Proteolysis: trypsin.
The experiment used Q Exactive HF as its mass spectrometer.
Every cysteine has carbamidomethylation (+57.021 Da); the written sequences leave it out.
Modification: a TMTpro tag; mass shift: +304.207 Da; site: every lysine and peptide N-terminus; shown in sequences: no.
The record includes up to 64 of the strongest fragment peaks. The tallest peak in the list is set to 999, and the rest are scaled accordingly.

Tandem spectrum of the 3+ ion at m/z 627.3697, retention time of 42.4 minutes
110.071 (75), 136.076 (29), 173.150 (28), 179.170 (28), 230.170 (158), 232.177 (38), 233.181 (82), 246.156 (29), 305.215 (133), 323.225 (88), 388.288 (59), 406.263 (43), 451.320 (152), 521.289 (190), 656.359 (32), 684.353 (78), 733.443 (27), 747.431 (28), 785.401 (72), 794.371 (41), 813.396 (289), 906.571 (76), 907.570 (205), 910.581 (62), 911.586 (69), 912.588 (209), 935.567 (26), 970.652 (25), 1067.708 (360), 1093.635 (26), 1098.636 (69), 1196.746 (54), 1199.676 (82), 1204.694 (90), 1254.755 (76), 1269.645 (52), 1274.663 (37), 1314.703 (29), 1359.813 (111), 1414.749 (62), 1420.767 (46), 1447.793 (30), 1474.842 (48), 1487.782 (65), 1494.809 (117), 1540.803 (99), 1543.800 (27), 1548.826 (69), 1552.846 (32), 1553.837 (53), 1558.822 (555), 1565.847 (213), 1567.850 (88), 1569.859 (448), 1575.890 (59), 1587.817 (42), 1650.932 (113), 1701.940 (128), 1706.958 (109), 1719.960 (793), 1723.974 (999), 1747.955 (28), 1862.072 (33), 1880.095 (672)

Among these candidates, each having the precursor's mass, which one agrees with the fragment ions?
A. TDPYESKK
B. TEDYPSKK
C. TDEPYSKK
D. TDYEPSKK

It is D, TDYEPSKK. Matched ions (b and y): 6 for A, 6 for B, 6 for C and 10 for D.

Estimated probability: 99%
Fragment matches:
y1: 451.320
y3: 970.652
y4: 1067.708
y5: 1196.746
y6: 1359.813
y7: 1474.842
b1: 406.263
b2: 521.289
b3: 684.353
b4: 813.396
a3: 656.359
a4: 785.401
parent: 1880.095
immonium Y: 136.076
whole tag: 305.215